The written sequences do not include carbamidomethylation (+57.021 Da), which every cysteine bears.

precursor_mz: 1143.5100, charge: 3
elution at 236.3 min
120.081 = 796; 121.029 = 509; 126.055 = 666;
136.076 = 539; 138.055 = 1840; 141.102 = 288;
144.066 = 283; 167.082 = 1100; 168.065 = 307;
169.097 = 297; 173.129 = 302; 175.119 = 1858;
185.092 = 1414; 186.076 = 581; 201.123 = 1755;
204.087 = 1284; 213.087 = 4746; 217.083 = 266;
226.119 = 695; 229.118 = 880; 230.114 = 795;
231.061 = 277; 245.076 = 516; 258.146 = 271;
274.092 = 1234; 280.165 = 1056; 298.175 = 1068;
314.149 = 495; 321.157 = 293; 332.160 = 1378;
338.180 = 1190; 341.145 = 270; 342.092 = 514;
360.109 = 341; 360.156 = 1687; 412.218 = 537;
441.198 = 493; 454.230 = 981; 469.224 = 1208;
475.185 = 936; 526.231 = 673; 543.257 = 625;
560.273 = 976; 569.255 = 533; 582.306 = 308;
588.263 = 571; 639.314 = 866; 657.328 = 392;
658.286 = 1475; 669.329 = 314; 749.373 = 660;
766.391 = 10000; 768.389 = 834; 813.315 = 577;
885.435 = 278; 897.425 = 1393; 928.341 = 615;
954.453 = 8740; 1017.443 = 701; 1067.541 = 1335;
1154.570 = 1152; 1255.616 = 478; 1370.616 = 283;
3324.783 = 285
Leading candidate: DLPDFPSINMDPAGLDDEDDTSIGMPSLMYR picked at isotope +1
Estimated confidence: high
Could also be: none
Bonds covered: 14 of 30; Organism: Homo sapiens; Stretches of unproven order: D1-L2, P3-D4, P6-I8, N9-D20, P26-S27
Annotated peaks:
175.119: y1
338.180: y2
469.224: y3
582.306: y4
766.391: y6
897.425: y7
954.453: y8
1067.541: y9
1154.570: y10
1255.616: y11
229.118: b2
441.198: b4
588.263: b5
885.435: b8
321.157: y2-NH3
201.123: a2
298.175: a3
560.273: a5
141.102: internal-PA-CO
167.082: internal-PS-H2O
169.097: internal-PA
185.092: internal-PS
213.087: internal-PD
217.083: internal-DT
226.119: internal-PAG
231.061: internal-DD
245.076: internal-DE
258.146: internal-SIG
314.149: internal-FPS-H2O
332.160: internal-FPS
341.145: internal-DPAG
360.156: internal-PDF
412.218: internal-PSIN
454.230: internal-PAGLD
543.257: internal-PSINM
569.255: internal-PAGLDD
657.328: internal-PDFPSI
658.286: internal-PSINMD
120.081: Imm-F
136.076: Imm-Y

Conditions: The sample originates from Homo sapiens. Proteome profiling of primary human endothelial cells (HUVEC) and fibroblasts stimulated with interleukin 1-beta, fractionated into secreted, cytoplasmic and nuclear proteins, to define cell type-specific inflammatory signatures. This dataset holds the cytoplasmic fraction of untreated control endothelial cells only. Sample conditions: strain: HUVEC (primary human umbilical vein endothelial cells); material: endothelial cells; extract: cytoplasmic protein fraction; treatment: untreated control; method: Q Exactive, data-dependent acquisition, label-free. Digestion of the proteins employed trypsin. The peptide ions were fragmented by HCD.